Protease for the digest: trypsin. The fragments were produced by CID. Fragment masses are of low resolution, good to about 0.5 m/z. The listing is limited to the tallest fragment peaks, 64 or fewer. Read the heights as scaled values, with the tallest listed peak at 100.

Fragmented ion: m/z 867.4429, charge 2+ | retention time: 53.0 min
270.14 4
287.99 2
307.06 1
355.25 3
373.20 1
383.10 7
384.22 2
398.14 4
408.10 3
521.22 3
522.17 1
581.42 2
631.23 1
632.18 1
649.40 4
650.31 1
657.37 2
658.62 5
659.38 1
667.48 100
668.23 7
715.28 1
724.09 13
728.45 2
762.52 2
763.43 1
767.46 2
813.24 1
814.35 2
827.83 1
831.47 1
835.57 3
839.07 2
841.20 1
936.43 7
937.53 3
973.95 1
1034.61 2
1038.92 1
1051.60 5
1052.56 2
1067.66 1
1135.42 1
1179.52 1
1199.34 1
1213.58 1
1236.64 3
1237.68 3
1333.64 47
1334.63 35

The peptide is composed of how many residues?
It has 16 residues.

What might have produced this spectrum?
* SISIPGQDSSLQLTC(+57.02)K | 99%

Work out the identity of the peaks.
y3 408.10
y4 521.22
y5 649.40
y8 936.43
y9 1051.60
y11 1236.64
y12 1333.64
y12++ 667.48
y13++ 724.09
b3-H2O 270.14
b4-H2O 383.10
b4-H2O M+1 384.22
y4 M+1 522.17
y5 M+1 650.31
y8 M+1 937.53
y9 M+1 1052.56
y12 M+1 1334.63

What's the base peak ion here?
m/z 667.48: y12++, the last 12 residues (PGQDSSLQLTCK), charge 2+.